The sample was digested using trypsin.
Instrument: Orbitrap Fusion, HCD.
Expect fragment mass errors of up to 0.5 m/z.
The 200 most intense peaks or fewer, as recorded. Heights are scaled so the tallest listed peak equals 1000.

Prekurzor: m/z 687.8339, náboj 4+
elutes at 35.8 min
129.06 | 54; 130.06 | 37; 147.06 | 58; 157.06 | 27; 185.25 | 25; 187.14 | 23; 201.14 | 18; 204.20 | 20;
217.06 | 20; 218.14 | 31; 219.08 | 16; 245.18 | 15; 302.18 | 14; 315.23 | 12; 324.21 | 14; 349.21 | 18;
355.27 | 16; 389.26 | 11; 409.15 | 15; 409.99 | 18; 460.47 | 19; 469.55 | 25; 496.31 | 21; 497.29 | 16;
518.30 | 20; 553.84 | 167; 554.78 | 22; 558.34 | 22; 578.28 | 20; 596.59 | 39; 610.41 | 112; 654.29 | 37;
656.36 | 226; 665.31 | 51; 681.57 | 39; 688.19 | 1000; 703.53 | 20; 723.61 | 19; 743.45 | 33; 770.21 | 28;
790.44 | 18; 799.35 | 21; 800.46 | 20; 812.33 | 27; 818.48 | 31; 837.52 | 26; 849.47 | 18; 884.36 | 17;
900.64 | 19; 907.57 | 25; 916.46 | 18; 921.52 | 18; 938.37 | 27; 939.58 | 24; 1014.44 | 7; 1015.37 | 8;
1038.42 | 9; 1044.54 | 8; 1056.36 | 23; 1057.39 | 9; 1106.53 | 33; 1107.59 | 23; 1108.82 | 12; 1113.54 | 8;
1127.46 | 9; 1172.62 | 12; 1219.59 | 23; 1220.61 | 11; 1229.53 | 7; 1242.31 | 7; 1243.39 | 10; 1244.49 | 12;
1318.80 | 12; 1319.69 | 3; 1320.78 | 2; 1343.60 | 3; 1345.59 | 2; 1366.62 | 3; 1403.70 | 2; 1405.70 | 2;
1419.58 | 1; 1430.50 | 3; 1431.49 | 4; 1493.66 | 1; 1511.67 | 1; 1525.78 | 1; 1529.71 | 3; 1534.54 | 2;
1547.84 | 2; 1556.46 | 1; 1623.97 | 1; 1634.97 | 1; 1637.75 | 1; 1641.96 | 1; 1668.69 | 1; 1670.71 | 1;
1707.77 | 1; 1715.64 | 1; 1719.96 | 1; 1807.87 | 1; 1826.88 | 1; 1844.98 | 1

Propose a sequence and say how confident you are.
LTHRLTDTPAIVSTDADEM(ox)STQMAK
Est. probability: 0.99
Lower-ranked matches: -

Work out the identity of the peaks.
b10++: 553.84
b11++: 610.41
y1: 147.06
y1-H2O: 129.06
y6: 665.31
b10: 1106.53
y2: 218.14
b8: 938.37
y7: 812.33
b7: 837.52
y9: 1056.36
b11: 1219.59
b10 isotope: 1107.59
a2: 187.14
b13++: 703.53
b9++: 518.30
y5: 578.28
b8-NH3: 921.52
y2-NH3: 201.14
y3: 349.21
a3: 324.21
b12: 1318.80
b11 isotope: 1220.61
y9-H2O: 1038.42
y9 isotope: 1057.39
y10: 1127.46
y19++: 1014.44
y11: 1242.31
y13: 1430.50
b12 isotope: 1319.69
y12: 1343.60
b13: 1405.70
b17: 1807.87

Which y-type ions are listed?
y1, y2, y3, y5, y6, y7, y9, y10, y11, y12, y13 and y19.